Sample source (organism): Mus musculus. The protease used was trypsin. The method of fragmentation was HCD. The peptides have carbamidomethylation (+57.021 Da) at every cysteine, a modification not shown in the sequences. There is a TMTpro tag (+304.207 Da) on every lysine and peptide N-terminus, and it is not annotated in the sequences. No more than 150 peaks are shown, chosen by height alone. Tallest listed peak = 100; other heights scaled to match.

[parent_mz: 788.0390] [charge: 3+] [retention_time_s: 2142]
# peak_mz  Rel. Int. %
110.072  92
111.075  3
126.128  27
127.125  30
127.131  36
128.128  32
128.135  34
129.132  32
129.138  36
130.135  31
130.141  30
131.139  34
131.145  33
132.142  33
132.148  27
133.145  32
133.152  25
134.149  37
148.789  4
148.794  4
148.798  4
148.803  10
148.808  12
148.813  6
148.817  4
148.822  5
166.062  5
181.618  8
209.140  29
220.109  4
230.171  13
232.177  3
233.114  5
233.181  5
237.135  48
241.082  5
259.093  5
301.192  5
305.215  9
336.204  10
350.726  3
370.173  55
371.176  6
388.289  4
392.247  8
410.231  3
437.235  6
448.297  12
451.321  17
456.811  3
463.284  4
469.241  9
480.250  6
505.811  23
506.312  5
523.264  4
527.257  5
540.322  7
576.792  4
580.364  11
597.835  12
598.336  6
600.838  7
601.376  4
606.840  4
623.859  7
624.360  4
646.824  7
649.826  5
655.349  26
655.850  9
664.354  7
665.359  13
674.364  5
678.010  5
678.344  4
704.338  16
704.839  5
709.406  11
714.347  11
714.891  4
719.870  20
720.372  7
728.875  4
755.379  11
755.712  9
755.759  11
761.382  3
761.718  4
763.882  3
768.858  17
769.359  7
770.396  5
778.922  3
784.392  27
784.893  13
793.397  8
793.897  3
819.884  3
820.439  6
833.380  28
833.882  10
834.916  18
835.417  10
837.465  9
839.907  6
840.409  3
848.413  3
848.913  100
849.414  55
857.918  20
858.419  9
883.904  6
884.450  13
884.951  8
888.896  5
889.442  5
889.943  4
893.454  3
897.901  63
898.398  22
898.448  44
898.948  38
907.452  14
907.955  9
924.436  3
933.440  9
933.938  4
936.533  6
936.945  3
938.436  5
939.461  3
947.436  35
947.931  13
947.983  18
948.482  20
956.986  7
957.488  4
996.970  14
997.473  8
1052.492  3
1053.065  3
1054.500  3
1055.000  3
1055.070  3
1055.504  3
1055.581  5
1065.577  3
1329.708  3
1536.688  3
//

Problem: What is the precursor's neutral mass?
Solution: 2361.095 Da, obtained as 3 × (m/z − 1.00728).

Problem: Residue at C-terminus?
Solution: Aspartate, i.e. D.

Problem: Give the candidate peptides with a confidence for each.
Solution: SAKDS[Phospho]DDEEEVVHVD - 99%

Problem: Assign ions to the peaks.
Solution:
y_2	233.11
y_3	370.17
y_4	469.24
b_1	392.25
b_2	463.28
b_3^2+	448.30
b_4^2+	505.81
b_6^2+	646.82
b_7^2+	704.34
b_8^2+	768.86
b_9^2+	833.38
b_10^2+	897.90
b_11^2+	947.44
b_12^2+	996.97
b_5-H3PO4^2+	540.32
b_6-H3PO4^2+	597.84
b_7-H3PO4^2+	655.35
b_8-H3PO4^2+	719.87
b_9-H3PO4^2+	784.39
b_10-H3PO4^2+	848.91
b_10-H2O^2+	888.90
b_11-H3PO4^2+	898.45
b_11-H2O^2+	938.44
b_12-H3PO4^2+	947.98
precursor-H3PO4^3+	755.38
int(VH-CO)	209.14
int(VH)	237.14
int(EE-H2O)	241.08
int(EE)	259.09
int(VVH)	336.20
imm H	110.07
whole tag	305.22
tag reporter	126.13
tag reporter	127.13
tag reporter	127.13
tag reporter	128.13
tag reporter	128.14
tag reporter	129.13
tag reporter	129.14
tag reporter	130.14
tag reporter	130.14
tag reporter	131.14
tag reporter	131.15
tag reporter	132.14
tag reporter	132.15
tag reporter	133.15
tag reporter	133.15
tag reporter	134.15
imm H isotope	111.08
y_3 isotope	371.18
b_4^2+ isotope	506.31
b_6-H3PO4^2+ isotope	598.34
b_7-H3PO4^2+ isotope	655.85
b_7^2+ isotope	704.84
b_8-H3PO4^2+ isotope	720.37
precursor-H3PO4^3+ isotope	755.71
b_8^2+ isotope	769.36
b_9-H3PO4^2+ isotope	784.89
b_9^2+ isotope	833.88
b_10-H3PO4^2+ isotope	849.41
b_10^2+ isotope	898.40
b_11-H3PO4^2+ isotope	898.95
b_11^2+ isotope	947.93
b_12-H3PO4^2+ isotope	948.48
b_12^2+ isotope	997.47

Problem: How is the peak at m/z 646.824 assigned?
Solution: m/z 646.824, ion b_6^2+, the first 6 residues (SAKDSD), charge 2+.

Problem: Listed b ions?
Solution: b1, b2, b3, b4, b6, b7, b8, b9, b10, b11 and b12.